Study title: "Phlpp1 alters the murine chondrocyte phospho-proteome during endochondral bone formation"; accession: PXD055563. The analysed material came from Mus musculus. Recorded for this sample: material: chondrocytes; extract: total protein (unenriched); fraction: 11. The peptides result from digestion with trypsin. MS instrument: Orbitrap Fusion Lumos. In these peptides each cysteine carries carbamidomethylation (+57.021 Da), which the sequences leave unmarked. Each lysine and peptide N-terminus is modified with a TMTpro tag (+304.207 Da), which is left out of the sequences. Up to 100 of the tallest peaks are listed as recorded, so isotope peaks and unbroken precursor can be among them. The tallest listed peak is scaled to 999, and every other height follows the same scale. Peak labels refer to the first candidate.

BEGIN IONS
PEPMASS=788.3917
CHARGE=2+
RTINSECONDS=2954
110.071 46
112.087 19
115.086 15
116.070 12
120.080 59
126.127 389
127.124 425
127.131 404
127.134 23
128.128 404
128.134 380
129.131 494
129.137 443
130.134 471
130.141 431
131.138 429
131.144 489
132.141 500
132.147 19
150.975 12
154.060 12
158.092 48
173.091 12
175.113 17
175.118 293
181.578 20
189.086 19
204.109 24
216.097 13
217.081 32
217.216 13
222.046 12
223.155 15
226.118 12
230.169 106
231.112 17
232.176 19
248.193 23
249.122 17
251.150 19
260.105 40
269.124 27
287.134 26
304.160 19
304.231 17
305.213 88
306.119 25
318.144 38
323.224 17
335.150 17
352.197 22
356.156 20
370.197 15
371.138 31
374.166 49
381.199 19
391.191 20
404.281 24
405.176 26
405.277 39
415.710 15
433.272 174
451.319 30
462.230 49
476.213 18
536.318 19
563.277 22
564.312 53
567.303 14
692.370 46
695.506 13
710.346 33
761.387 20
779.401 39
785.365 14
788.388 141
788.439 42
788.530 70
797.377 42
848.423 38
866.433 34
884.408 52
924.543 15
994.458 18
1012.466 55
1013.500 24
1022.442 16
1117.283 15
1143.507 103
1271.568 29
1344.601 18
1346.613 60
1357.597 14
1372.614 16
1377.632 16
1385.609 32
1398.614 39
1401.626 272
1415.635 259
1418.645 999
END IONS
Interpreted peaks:
* 132.141 = reporter
* 129.131 = reporter
* 131.144 = reporter
* 130.134 = reporter
* 129.137 = reporter
* 130.141 = reporter
* 131.138 = reporter
* 127.124 = reporter
* 128.128 = reporter
* 127.131 = reporter
* 126.127 = reporter
* 128.134 = reporter
* 175.118 = y1
* 433.272 = b1
* 788.388 = prec(2+)
* 1143.507 = y10
* 305.213 = intact tag
* 120.080 = imm. F
* 1012.466 = y9
* 564.312 = b2
* 884.408 = y8
* 462.230 = y4
* 374.166 = y3-NH3
* 158.092 = y1-NH3
* 692.370 = b3
* 797.377 = y7
* 779.401 = b4
* 405.277 = a1
* 848.423 = b5-H2O
* 866.433 = b5
* 710.346 = y6
* 287.134 = y2-NH3
* 1013.500 = b6
* 127.134 = reporter
* 563.277 = y5
* 761.387 = b4-H2O
* 391.191 = y3
* 112.087 = imm. R-NH3
* 536.318 = a2
* 132.147 = reporter
* 304.160 = y2
* 994.458 = y9-H2O
Matches:
- QMQSSFTASER | 0.99
Mods: only the fixed ones
Molecular formula: C59[13C]7H107N17[15N]2O23S
Monoisotopic mass: 1574.7683 Da
Precursor mass error: +0.3 ppm
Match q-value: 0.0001
From protein: Kinectin (Ktn1, Q61595)
Residues: 1153-1163
Organism: Mus musculus
Observed mass: 1574.769 Da
Order taken from the database: none